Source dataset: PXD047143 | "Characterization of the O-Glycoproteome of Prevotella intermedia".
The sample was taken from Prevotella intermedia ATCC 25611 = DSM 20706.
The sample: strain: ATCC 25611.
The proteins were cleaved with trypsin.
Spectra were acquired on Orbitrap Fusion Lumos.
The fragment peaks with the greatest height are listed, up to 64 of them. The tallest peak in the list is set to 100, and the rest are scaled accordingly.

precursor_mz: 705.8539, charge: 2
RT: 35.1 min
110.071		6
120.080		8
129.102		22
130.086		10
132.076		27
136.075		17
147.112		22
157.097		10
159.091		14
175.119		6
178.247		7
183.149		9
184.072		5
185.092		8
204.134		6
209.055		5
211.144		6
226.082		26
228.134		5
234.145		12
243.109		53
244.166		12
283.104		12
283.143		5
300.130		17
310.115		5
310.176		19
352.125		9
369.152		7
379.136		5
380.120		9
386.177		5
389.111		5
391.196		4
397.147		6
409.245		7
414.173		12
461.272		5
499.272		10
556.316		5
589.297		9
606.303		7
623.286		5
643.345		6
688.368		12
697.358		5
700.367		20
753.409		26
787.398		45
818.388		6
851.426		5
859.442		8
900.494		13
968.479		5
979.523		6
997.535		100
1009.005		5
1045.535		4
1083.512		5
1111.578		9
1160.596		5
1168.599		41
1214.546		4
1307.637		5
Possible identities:
1. NQGNPLSGSFVYK | 99%
Calculated mass: 1409.6939 Da; Matched intensity: 65%; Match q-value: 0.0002; Termini: one end was not made by the enzyme
Peak identities:
110.071		6 ?
120.080		8 Imm-F
129.102		22 y1-18
130.086		10 y1-17
132.076		27 ?
136.075		17 Imm-Y
147.112		22 y1
157.097		10 ?
159.091		14 ?
175.119		6 ?
178.247		7 ?
183.149		9 internal-PL-28
184.072		5 ?
185.092		8 ?
204.134		6 ?
209.055		5 ?
211.144		6 internal-PL
226.082		26 b2-17
228.134		5 ?
234.145		12 ?
243.109		53 b2
244.166		12 ?
283.104		12 b3-17
283.143		5 ?
300.130		17 b3
310.115		5 ?
310.176		19 y2
352.125		9 ?
369.152		7 ?
379.136		5 ?
380.120		9 ?
386.177		5 a4
389.111		5 ?
391.196		4 internal-GSFV
397.147		6 b4-17
409.245		7 y3
414.173		12 b4
461.272		5 ?
499.272		10 y9(2+)
556.316		5 y4
589.297		9 internal-PLSGSF
606.303		7 b6-18
623.286		5 ?
643.345		6 y5
688.368		12 ?
697.358		5 ?
700.367		20 y6
753.409		26 ?
787.398		45 y7
818.388		6 ?
851.426		5 ?
859.442		8 ?
900.494		13 ?
968.479		5 ?
979.523		6 y9-18
997.535		100 y9
1009.005		5 ?
1045.535		4 ?
1083.512		5 b11-18
1111.578		9 y10
1160.596		5 ?
1168.599		41 y11
1214.546		4 ?
1307.637		5 ?